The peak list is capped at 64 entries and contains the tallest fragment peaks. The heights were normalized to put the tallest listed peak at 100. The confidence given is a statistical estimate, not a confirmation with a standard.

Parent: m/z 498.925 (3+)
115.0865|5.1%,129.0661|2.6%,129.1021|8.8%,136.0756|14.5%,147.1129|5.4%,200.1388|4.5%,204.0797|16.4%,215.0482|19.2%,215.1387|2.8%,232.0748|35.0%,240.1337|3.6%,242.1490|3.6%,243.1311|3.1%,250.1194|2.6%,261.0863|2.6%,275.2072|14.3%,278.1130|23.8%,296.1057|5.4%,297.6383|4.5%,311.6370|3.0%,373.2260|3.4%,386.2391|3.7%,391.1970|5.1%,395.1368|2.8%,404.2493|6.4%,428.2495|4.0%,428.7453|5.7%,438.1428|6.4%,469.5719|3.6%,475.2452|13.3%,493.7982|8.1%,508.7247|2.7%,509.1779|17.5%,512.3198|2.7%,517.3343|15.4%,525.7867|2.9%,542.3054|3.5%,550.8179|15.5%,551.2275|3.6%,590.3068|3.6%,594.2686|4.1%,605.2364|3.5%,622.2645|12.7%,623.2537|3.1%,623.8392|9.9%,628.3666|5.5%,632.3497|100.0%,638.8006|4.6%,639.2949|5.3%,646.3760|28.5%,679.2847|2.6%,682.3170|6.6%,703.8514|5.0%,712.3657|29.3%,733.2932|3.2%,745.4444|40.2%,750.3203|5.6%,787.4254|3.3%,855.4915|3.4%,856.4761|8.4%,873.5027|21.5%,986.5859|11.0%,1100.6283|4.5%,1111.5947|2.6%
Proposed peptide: AC[Carbamidomethyl]YNIQVEIEKK
Assignment confidence: 99%
Not ruled out: n/a
Chemical formula: C65H107N17O21S | Theoretical neutral mass: 1493.7548 Da | Matched intensity: 85%
Assigned peaks:
115.0865|5.1% "?",129.0661|2.6% "?",129.1021|8.8% "y1-H2O",136.0756|14.5% "imm. Y",147.1129|5.4% "y1",200.1388|4.5% "?",204.0797|16.4% "a2",215.0482|19.2% "?",215.1387|2.8% "EI-CO internal",232.0748|35.0% "b2",240.1337|3.6% "?",242.1490|3.6% "IQ internal",243.1311|3.1% "EI internal",250.1194|2.6% "YN-CO internal",261.0863|2.6% "?",275.2072|14.3% "y2",278.1130|23.8% "YN internal",296.1057|5.4% "?",297.6383|4.5% "?",311.6370|3.0% "?",373.2260|3.4% "y6++",386.2391|3.7% "y3-H2O",391.1970|5.1% "YNI internal",395.1368|2.8% "b3",404.2493|6.4% "y3",428.2495|4.0% "y7-H2O++",428.7453|5.7% "y7-NH3++",438.1428|6.4% "C[Carbamidomethyl]YN internal",469.5719|3.6% "?",475.2452|13.3% "y11+++",493.7982|8.1% "y8++",508.7247|2.7% "?",509.1779|17.5% "b4",512.3198|2.7% "?",517.3343|15.4% "y4",525.7867|2.9% "?",542.3054|3.5% "y9-NH3++",550.8179|15.5% "y9++",551.2275|3.6% "C[Carbamidomethyl]YNI internal",590.3068|3.6% "?",594.2686|4.1% "a5",605.2364|3.5% "b5-NH3",622.2645|12.7% "b5",623.2537|3.1% "?",623.8392|9.9% "y10-NH3++",628.3666|5.5% "y5-H2O",632.3497|100.0% "y10++",638.8006|4.6% "?",639.2949|5.3% "?",646.3760|28.5% "y5",679.2847|2.6% "?",682.3170|6.6% "?",703.8514|5.0% "y11-NH3++",712.3657|29.3% "y11++",733.2932|3.2% "b6-NH3",745.4444|40.2% "y6",750.3203|5.6% "b6",787.4254|3.3% "?",855.4915|3.4% "y7-H2O",856.4761|8.4% "y7-NH3",873.5027|21.5% "y7",986.5859|11.0% "y8",1100.6283|4.5% "y9",1111.5947|2.6% "?"

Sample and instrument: Sample conditions: run type: standard. Fragmentation technique: HCD. The peptides are synthetic standards.